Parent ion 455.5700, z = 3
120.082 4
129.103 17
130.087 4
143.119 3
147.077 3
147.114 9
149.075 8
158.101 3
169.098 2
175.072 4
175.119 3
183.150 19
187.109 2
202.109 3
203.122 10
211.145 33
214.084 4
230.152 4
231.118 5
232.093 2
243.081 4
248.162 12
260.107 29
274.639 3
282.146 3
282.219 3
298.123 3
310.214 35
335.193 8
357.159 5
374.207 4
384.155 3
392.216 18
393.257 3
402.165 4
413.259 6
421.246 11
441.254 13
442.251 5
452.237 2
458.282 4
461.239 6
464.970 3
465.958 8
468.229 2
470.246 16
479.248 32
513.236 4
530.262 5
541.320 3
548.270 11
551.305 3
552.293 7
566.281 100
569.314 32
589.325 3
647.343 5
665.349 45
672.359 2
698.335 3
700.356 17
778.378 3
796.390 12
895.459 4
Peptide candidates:
  MQPLVMVSSGSTK, near certain, 99%
Modifications: none
Elemental formula: C57H101N15O19S2
Precursor mass error: +3.1 ppm
Explained intensity: 86%
Bonds covered: 11 of 12
Protein: Cingulin (CGN, Q9P2M7)
Position in protein: 344-356
Residues the ladder does not order: M1-Q2
Ions assigned:
129.103 → y(1)-H2O
130.087 → y(1)-NH3
147.077 → internal-SS-CO
147.114 → y(1)
169.098 → internal-VS-H2O
175.072 → internal-SS
183.150 → internal-PL-CO
187.109 → internal-VS
203.122 → internal-VM-CO
211.145 → internal-PL
214.084 → internal-SSG-H2O
230.152 → y(2)-H2O
231.118 → internal-VM
232.093 → internal-SSG
243.081 → b(2)-NH3
248.162 → y(2)
260.107 → b(2)
274.639 → y(6)-H2O(2+)
310.214 → internal-PLV
335.193 → y(3)
357.159 → b(3)
374.207 → y(4)-H2O
392.216 → y(4)
441.254 → internal-PLVM
442.251 → a(4)
452.237 → b(4)-H2O
461.239 → y(5)-H2O
470.246 → b(4)
479.248 → y(5)
541.320 → a(5)
548.270 → y(6)-H2O
551.305 → b(5)-H2O
552.293 → b(5)-NH3
566.281 → y(6)
569.314 → b(5)
647.343 → y(7)-H2O
665.349 → y(7)
672.359 → a(6)
700.356 → b(6)
778.378 → y(8)-H2O
796.390 → y(8)
895.459 → y(9)

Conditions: Species of origin: Homo sapiens. The proteins had been digested by trypsin. Fragmentation type: HCD.